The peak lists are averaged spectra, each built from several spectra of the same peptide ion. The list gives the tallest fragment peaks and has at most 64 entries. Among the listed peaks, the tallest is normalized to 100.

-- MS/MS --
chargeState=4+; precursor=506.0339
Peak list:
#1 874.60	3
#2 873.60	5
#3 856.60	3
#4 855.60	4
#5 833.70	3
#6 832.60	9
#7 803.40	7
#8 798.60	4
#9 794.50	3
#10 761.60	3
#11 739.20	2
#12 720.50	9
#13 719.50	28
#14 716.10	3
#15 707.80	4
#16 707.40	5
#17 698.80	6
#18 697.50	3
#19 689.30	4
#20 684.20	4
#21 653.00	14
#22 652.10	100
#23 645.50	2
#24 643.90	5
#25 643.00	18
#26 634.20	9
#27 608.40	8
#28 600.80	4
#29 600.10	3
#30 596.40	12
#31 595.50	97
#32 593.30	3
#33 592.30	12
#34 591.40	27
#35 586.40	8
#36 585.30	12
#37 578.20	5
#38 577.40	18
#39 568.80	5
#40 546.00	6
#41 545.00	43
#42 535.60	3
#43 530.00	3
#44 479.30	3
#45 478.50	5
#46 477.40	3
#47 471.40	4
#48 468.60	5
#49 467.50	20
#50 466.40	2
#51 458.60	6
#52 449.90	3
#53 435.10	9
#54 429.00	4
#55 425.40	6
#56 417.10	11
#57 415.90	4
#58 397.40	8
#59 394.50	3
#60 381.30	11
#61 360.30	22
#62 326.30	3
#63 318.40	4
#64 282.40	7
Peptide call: E[Glu->pyro-Glu]LRPLQITSAREVEVGGGK
Posterior probability: 99%
Calculated mass: 2020.1065 Da; Intensity explained: 61%; Bond coverage: 6 of 18; Source protein: Small ribosomal subunit protein eS7 (rps7, Q10101); Protein's organism: Schizosaccharomyces pombe; Stretches of unproven order: E1-R3, P4-L5, S9-E12, V13-K19
Fragment assignments: 360.30 b6++, 381.30 b3+, 435.10 y13+++, 467.50 b8++, 545.00 y11++, 591.40 b5+, 592.30 b5+ M+1, 595.50 y12++, 643.00 y13-H2O++, 645.50 y7+, 652.10 y13++, 719.50 b6+, 720.50 b6+ M+1, 832.60 b7+, 833.70 b7+ M+1

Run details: The biological source of the sample is Schizosaccharomyces pombe. Fragmentation was done with CID. The fragment scans are low resolution (about ±0.5 m/z).